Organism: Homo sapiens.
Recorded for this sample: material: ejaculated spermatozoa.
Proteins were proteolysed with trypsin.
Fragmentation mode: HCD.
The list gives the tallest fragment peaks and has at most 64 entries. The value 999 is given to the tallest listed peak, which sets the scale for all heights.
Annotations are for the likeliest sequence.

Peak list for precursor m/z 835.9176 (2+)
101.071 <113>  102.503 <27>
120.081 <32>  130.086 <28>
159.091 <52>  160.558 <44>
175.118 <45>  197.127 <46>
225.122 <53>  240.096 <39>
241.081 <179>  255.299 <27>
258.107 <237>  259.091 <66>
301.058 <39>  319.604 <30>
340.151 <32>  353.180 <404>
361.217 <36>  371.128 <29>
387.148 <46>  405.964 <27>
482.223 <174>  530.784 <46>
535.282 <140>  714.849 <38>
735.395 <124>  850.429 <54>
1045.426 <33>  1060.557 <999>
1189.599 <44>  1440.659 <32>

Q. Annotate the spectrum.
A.
m/z 175.118: y1
m/z 361.217: y3
m/z 535.282: y5
m/z 735.395: y7
m/z 850.429: y8
m/z 1060.557: y10
m/z 530.784: y10++
m/z 1189.599: y11
m/z 225.122: b2
m/z 353.180: b3
m/z 482.223: b4
m/z 714.849: y13-H2O++
m/z 197.127: a2
m/z 240.096: internal QE-H2O
m/z 241.081: internal EE-H2O
m/z 258.107: internal QE
m/z 259.091: internal EE
m/z 387.148: internal QEE
m/z 101.071: imm(Q)

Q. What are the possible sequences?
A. [Gln->pyro-Glu]-QIQEEPLDSLSSSVR, firm

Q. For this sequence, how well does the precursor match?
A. Expected m/z 835.9152; deviation +2.8 ppm.

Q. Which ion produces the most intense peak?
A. Ion: y10. m/z: 1060.557. Corresponds to the last 10 residues (PLDSLSSSVR), charge 1+.

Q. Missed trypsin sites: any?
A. No.

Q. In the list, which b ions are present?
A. b2, b3 and b4.